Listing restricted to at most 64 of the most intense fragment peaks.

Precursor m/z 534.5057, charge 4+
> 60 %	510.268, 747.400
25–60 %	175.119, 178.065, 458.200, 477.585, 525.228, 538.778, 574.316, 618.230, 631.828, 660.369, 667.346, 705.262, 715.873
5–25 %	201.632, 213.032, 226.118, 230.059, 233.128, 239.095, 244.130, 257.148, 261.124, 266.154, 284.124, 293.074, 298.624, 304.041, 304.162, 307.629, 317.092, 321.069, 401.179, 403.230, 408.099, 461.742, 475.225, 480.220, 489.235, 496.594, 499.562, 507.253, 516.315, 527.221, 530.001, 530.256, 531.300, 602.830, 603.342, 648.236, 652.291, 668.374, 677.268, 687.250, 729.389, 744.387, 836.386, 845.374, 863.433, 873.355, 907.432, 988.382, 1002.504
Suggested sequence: RE[+57.0215]DC[+57.0215]SPADKPYIDEARR
Assignment confidence: outside chance, 30%
Lower-ranked matches: [+57.0215]-REDC[+57.0215]SPADKPYIDEARR (outside chance, 25%); RED[+57.0215]C[+57.0215]SPADKPYIDEARR (outside chance, 15%); something unlisted (outside chance, 30%)
Peaks accounted for for the first candidate:
175.119,y1
201.632,y3(2+)
233.128,int. PY-CO
244.130,int. DK
257.148,y4-H2O(2+)
261.124,int. PY
266.154,y4(2+)
284.124,int. PAD
458.200,b3
461.742,y7(2+)
477.585,y12(3+)
489.235,int. PYID
510.268,y8(2+)
530.001,precursor-H2O(4+)
530.256,precursor-H2O(4+) isotope
531.300,y4
574.316,y9(2+)
618.230,b4
631.828,y10(2+)
667.346,y11(2+)
677.268,a5
687.250,b5-H2O
705.262,b5
715.873,y12(2+)
873.355,b7
988.382,b8
1002.504,y8-NH3

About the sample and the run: Material from Homo sapiens was analysed. The study seeks proteins that interact with the histone demethylase PHF2 in liver cancer cells. HepG2 cells expressing Flag/SBP-tagged PHF2 were lysed, and PHF2 complexes were pulled down with either anti-Flag or streptavidin affinity beads, then identified by LC-MS/MS. Recorded for this sample: strain: HepG2; material: cells; genotype: overexpression of Flag/SBP-tagged PHF2; extract: anti-Flag affinity pull-down; treatment: bait: Flag/SBP-PHF2. Proteolytic enzyme: trypsin. The peptide ions were fragmented by HCD; the mass spectrometer was Q Exactive.